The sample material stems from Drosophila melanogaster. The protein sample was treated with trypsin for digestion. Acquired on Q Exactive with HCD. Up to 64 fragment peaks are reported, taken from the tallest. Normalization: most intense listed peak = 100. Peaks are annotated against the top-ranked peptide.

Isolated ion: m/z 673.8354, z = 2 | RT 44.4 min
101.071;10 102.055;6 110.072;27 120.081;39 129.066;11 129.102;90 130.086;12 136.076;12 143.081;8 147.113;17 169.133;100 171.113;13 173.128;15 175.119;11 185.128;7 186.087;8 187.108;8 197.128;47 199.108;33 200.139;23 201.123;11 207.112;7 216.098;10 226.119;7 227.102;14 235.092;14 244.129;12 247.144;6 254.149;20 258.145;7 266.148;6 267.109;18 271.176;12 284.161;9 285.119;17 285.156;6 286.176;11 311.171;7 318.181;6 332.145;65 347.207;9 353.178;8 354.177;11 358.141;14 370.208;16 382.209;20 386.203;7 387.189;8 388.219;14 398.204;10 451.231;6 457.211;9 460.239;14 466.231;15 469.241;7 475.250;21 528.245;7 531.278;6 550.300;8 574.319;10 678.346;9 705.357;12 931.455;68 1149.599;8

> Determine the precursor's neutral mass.
1345.656 Da. Working: subtract the proton mass 1.00728 from the m/z, then multiply by 2.

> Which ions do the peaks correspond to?
147.113 -> y1 +K, 475.250 -> y4 +AQE, 574.319 -> y5 +V, 705.357 -> y6 +M, 931.455 -> y8 +PE, 466.231 -> y8^2, 129.066 -> b2 +AG, 216.098 -> b3 +S, 129.102 -> y1-H2O, 130.086 -> y1-NH3, 258.145 -> y2-H2O, 386.203 -> y3-H2O, 387.189 -> y3-NH3, 285.119 -> b4-H2O, 398.204 -> b5-H2O, 101.071 -> a2, 358.141 -> PEM internal, 457.211 -> PEMV internal, 528.245 -> PEMVA internal, 102.055 -> imm E

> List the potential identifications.
* AGSSLPEMVAQEK 99%

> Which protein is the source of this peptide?
Dynactin subunit 1 (DCTN1-p150, P13496), residues 713 to 725.

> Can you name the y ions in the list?
y1, y4, y5, y6 and y8.